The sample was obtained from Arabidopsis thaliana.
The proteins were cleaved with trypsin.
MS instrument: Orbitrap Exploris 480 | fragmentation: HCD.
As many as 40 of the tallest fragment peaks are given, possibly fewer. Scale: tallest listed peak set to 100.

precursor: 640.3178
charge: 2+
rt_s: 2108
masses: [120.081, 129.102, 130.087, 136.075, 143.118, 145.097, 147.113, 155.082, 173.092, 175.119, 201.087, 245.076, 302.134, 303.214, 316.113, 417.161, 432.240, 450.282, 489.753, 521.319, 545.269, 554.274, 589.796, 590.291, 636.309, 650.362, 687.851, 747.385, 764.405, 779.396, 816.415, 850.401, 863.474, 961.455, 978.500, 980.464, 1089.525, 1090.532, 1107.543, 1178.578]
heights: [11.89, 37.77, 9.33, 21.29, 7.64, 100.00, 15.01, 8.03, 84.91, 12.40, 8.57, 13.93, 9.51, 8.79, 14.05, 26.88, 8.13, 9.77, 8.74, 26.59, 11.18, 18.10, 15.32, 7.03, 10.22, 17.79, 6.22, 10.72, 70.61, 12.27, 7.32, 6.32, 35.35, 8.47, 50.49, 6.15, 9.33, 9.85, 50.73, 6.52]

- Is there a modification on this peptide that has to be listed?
  No, nothing to report.

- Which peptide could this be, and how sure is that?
  TAEDVNEAFRK
Reliability: near certain

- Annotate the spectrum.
  120.08 = F immonium, 129.10 = y1-H2O, 130.09 = y1-NH3, 145.10 = a2, 147.11 = y1, 155.08 = b2-H2O, 173.09 = b2, 201.09 = int. AE, 245.08 = int. ED, 302.13 = b3, 303.21 = y2, 316.11 = int. AED, 417.16 = b4, 432.24 = y7^2, 450.28 = y3, 489.75 = y8^2, 521.32 = y4, 545.27 = y9-H2O^2, 554.27 = y9^2, 589.80 = y10^2, 650.36 = y5, 747.39 = y6-NH3, 764.41 = y6, 863.47 = y7, 978.50 = y8, 1089.53 = y9-H2O, 1090.53 = y9-H2O iso1, 1107.54 = y9, 1178.58 = y10

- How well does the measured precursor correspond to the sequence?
  The error is +0.5 ppm relative to the theoretical m/z of 640.3175.

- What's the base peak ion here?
  The identity of the m/z 145.097 peak is a2: the first 2 residues (TA), charge 1+, minus CO.

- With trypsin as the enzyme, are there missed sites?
  n = 1; after R10.